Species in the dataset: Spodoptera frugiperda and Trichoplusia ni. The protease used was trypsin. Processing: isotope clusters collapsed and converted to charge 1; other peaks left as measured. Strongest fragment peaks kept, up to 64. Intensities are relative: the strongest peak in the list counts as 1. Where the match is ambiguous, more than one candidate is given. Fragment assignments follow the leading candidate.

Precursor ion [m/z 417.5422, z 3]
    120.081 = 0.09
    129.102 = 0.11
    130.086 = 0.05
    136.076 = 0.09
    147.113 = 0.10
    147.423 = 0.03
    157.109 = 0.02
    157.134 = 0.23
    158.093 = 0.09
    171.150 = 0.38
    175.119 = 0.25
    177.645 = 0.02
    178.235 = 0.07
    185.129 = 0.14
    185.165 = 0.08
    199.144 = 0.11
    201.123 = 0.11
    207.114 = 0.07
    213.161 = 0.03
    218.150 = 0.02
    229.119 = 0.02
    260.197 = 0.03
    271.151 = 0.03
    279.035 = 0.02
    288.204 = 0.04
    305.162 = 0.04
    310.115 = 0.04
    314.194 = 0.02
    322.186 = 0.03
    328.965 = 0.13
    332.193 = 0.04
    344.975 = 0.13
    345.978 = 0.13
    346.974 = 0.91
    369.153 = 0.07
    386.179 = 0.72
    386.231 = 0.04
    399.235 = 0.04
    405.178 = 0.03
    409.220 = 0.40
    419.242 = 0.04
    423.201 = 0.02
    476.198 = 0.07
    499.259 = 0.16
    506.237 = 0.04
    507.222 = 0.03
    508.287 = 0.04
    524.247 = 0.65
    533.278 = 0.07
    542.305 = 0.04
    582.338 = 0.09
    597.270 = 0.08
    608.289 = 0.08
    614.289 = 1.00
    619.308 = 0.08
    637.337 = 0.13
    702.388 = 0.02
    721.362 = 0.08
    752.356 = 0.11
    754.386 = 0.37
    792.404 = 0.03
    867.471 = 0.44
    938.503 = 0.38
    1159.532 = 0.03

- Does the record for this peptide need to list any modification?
  No, none to report.

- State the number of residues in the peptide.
  Peptide length = 10 residues.

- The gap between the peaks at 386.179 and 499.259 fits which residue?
  Subtraction gives 113.080, which matches the residue mass of leucine or isoleucine (L/I) (113.084).

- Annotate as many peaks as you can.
  614.29: b5, 386.18: b3, 524.25: y4, 409.22: y3, 175.12: y1, 499.26: b4, 637.34: y5, 201.12: internal-DL-28, 752.36: y6, 120.08: imm F, 158.09: y1-17, 597.27: b5-17, 369.15: b3-17, 305.16: y2-17, 506.24: y4-18, 322.19: y2, 507.22: y4-17, 271.15: b2, 157.11: y1-18, 229.12: internal-DL

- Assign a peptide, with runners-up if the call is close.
  RNDLDIDSFR - almost certain

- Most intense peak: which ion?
  The m/z 614.289 peak is b5, meaning the first 5 residues (RNDLD), charge 1+.